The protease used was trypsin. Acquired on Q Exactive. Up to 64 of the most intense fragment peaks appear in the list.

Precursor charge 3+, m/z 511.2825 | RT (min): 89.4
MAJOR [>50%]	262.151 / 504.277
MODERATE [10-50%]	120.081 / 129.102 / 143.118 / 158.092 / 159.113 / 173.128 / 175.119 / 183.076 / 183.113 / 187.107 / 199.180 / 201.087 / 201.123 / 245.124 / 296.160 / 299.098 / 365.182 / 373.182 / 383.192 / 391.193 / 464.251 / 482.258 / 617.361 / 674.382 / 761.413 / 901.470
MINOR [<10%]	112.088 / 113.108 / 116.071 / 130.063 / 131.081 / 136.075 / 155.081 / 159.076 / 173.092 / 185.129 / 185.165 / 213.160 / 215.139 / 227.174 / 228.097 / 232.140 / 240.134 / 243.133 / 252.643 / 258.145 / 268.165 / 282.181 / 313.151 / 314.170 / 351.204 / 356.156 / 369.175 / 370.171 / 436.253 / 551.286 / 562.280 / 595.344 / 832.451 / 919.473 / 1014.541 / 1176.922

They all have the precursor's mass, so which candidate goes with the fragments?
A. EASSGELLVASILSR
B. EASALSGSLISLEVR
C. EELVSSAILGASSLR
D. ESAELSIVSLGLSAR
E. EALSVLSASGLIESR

Which one? E, EALSVLSASGLIESR. For the b and y ions, the match counts are 3 for A, 2 for B, 1 for C, 1 for D and 11 for E.

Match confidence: very strong
Marked peaks:
  112.088 immonium R-NH3
  131.081 int(SA-CO)
  158.092 y1-NH3
  159.076 int(SA)
  159.113 int(SV-CO)
  173.092 a2
  173.128 int(LS-CO)
  175.119 y1
  183.076 b2-H2O
  183.113 int(LS-H2O)
  185.129 int(AL)
  185.165 int(VL-CO)
  187.107 int(SV)
  199.180 int(LI-CO)
  201.087 b2
  201.123 int(LS)
  213.160 int(VL)
  215.139 int(IE-CO)
  227.174 int(LI)
  240.134 int(SGL-H2O)
  243.133 int(IE)
  245.124 y2-NH3
  252.643 y4^2
  258.145 int(SGL)
  262.151 y2
  296.160 b3-H2O
  314.170 b3
  373.182 y3-H2O
  383.192 b4-H2O
  391.193 y3
  482.258 b5-H2O
  504.277 y4
  595.344 b6-H2O
  617.361 y5
  674.382 y6
  761.413 y7
  832.451 y8
  901.470 y9-H2O